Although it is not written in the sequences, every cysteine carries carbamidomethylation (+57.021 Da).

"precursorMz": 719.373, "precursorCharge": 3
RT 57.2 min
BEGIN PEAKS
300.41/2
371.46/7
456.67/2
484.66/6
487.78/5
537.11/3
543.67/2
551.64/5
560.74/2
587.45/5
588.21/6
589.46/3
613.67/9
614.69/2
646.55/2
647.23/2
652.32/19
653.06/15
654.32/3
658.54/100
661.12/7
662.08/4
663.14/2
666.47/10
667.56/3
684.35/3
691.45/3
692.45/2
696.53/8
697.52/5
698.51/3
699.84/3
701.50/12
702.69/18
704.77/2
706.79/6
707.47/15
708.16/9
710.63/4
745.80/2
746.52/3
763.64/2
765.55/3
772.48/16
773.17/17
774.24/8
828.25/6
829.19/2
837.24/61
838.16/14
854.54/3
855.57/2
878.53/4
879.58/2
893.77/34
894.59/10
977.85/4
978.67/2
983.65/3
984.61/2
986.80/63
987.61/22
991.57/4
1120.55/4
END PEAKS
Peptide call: AIWLELQETVHAVDAMTTK (prob. 0.99)
Calculated mass: 2155.0983 Da; Backbone bonds with an ion: 10 of 18; Source protein: Morphogenic-related protein (bolA, M1ZMJ6); Residues the ladder does not order: A1-I2, L6-E8, V10-H11, A15-K19
Interpreted peaks:
  551.64 y5+
  666.47 y6+
  765.55 y7+
  537.11 y10++
  772.48 y14++
  837.24 y15++
  893.77 y16++
  986.80 y17++
  371.46 b3+
  484.66 b4+
  613.67 b5+
  983.65 b8+
  661.12 b11++
  652.32 y12++ or b11-H2O++
  614.69 b5+ isotope
  667.56 y6+ isotope
  984.61 b8+ isotope

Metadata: The sample material stems from Chlamydomonas reinhardtii. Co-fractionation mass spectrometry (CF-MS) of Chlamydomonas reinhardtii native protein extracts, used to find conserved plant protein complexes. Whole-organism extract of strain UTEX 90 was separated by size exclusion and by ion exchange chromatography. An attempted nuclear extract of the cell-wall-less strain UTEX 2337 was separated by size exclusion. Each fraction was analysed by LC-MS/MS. Sample conditions: run type: fraction series; material: whole cells; fraction: 50. Proteins were digested with trypsin. The technique used to fragment the peptides was CID. MS2 resolution: low (0.5 m/z tolerance).